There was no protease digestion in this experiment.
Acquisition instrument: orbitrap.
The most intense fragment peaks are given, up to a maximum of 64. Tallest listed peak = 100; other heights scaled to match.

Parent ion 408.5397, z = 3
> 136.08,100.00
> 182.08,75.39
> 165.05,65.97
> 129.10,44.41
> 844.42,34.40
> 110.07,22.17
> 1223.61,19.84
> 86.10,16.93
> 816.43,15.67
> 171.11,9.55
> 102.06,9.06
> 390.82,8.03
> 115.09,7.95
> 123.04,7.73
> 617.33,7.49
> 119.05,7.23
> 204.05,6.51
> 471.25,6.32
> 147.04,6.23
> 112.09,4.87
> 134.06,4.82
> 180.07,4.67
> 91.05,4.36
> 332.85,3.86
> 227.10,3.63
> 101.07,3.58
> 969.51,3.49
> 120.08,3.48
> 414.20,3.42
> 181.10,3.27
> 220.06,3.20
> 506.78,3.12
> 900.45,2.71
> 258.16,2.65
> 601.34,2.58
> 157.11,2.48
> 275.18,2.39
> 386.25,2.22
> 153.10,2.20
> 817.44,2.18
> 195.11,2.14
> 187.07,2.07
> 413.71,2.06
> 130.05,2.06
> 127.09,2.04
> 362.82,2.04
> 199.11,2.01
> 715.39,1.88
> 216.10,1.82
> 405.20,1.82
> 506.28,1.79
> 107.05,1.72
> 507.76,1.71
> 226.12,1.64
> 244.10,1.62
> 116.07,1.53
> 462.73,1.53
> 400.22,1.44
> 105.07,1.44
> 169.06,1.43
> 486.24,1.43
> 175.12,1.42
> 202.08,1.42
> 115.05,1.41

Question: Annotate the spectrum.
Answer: 136.08 (imm Y), 182.08 (y1), 844.42 (b8), 1223.61 (precursor), 816.43 (a8), 102.06 (imm E), 471.25 (b9++), 112.09 (imm R-NH3), 101.07 (imm Q), 414.20 (b8-NH3++), 258.16 (b2), 601.34 (b5), 386.25 (b3), 413.71 (b8-H2O++), 715.39 (b7), 244.10 (internal GGE), 462.73 (b9-NH3++)

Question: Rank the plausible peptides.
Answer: RTKSQGGEPTY [very strong]